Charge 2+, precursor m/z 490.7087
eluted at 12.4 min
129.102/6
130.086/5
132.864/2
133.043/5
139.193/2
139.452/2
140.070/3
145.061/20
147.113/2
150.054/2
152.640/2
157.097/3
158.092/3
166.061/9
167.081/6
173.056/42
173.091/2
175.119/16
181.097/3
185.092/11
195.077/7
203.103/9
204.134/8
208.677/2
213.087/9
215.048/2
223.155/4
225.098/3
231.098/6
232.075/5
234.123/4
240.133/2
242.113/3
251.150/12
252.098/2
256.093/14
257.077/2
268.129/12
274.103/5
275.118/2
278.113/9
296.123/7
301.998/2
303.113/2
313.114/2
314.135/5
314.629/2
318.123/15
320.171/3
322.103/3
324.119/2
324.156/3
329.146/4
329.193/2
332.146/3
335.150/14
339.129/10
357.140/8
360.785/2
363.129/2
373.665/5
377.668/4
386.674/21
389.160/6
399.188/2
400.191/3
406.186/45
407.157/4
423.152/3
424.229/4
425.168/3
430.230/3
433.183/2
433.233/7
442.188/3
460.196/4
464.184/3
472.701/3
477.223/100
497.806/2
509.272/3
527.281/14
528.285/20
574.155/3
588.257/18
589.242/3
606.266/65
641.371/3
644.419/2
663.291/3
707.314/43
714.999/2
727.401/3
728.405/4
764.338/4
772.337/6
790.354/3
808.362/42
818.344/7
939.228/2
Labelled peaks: 175.119 y1; 335.150 y2; 406.186 y3; 477.223 y4; 606.266 y5; 707.314 y6; 808.362 y7; 173.056 b1; 274.103 b2; 158.092 y1-NH3; 318.123 y2-NH3; 389.160 y3-NH3; 460.196 y4-NH3; 588.257 y5-H2O; 589.242 y5-NH3; 790.354 y7-H2O; 256.093 b2-H2O; 357.140 b3-H2O; 145.061 a1; 185.092 int(TT-H2O); 203.103 int(TT); 213.087 int(TE-H2O); 231.098 int(TE); 232.075 int(AC(cam)); 303.113 int(AAC(cam)); 314.135 int(TTE-H2O); 332.146 int(TTE); 133.043 Imm-C(cam)
Plausible peptides: {"(carb)-ETTEAAC(cam)R": 0.99}
PTMs: carbamylation on the N-terminus and carbamidomethylation on C7
Molecular formula: C36H61N13O17S
Intensity explained: 63%
Bond coverage: 7 of 7
Source protein: Glutathione S-transferase kappa 1 (GSTK1, Q9Y2Q3)
Protein's organism: Homo sapiens
Order not shown by the fragments: none

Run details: The sample was sourced from Homo sapiens. The peptides result from digestion with trypsin. MS2 fragmentation method: HCD.